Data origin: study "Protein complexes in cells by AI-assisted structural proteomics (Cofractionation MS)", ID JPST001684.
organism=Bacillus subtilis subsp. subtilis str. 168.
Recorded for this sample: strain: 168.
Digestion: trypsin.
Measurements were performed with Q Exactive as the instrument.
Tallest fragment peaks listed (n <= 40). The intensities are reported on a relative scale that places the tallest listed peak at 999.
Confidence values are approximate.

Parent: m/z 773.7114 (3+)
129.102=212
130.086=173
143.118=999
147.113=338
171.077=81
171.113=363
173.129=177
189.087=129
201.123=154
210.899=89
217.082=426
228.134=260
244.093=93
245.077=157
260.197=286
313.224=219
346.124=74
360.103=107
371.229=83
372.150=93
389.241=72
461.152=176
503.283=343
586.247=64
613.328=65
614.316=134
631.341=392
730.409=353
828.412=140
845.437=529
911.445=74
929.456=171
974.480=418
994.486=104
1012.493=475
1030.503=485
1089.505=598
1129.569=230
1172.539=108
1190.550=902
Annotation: 147.113 -> y1 +K; 260.197 -> y2 +L; 389.241 -> y3 +E; 503.283 -> y4 +N; 631.341 -> y5 +Q; 730.409 -> y6 +V; 845.437 -> y7 +D; 974.480 -> y8 +E; 1089.505 -> y9 +D; 1190.550 -> y10 +T; 171.113 -> b2 +GL; 228.134 -> b3 +G; 828.412 -> b8; 929.456 -> b9 +T; 1030.503 -> b10 +T; 1129.569 -> b11 +V; 129.102 -> y1-H2O; 130.086 -> y1-NH3; 371.229 -> y3-H2O; 613.328 -> y5-H2O; 614.316 -> y5-NH3; 1172.539 -> y10-H2O; 911.445 -> b9-H2O; 1012.493 -> b10-H2O; 143.118 -> a2; 173.129 -> internal TV-CO; 189.087 -> internal DT-CO; 201.123 -> internal TV; 217.082 -> internal DT; 244.093 -> internal NE; 245.077 -> internal DE; 346.124 -> internal TDE; 360.103 -> internal DED; 372.150 -> internal QNE; 461.152 -> internal TDED
What it could be:
- GLGIEKDDTTVTDEDVQNELK (99%)
Modifications: none; Theoretical neutral mass: 2318.1125 Da; Mass error: -0.1 ppm; Bond coverage: 15 of 20; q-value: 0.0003; Protein: Trigger factor (tig, P80698); Order not fixed by the main ion series: G1-L2, I4-D8